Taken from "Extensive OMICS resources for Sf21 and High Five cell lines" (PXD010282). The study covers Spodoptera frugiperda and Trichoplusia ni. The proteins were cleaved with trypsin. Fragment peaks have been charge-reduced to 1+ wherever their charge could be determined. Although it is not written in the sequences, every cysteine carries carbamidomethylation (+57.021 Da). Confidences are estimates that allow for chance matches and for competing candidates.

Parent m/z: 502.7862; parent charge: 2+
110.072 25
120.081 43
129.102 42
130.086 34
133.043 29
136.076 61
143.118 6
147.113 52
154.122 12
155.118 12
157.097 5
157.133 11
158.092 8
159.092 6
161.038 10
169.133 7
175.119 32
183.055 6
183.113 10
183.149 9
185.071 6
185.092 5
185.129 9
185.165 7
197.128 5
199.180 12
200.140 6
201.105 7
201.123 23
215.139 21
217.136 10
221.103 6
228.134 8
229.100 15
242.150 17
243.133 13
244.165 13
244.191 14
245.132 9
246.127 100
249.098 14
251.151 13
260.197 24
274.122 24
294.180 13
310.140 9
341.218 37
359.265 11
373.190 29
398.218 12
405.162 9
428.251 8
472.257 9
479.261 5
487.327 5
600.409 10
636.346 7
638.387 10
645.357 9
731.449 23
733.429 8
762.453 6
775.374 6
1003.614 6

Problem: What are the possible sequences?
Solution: CLMLQVLK - 0.98

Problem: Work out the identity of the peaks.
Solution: {"147.113": "y1", "260.197": "y2", "359.265": "y3", "487.327": "y4", "244.165": "y4^2+", "600.409": "y5", "731.449": "y6", "274.122": "b2", "405.162": "b3", "129.102": "y1-H2O", "130.086": "y1-NH3", "133.043": "a1", "246.127": "a2", "341.218": "int LQV", "373.190": "int MLQ", "472.257": "int MLQV"}

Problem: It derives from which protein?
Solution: Cyclin-dependent kinase 10 (LOC118272418, A0A9R0D8Z7, Spodoptera frugiperda), residues 155 to 162; the same sequence is also encoded elsewhere (other genes: 2).

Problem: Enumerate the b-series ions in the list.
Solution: b2 and b3.

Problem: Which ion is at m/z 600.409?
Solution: At m/z 600.409 the ion is y5, which denotes the last 5 residues (LQVLK), charge 1+.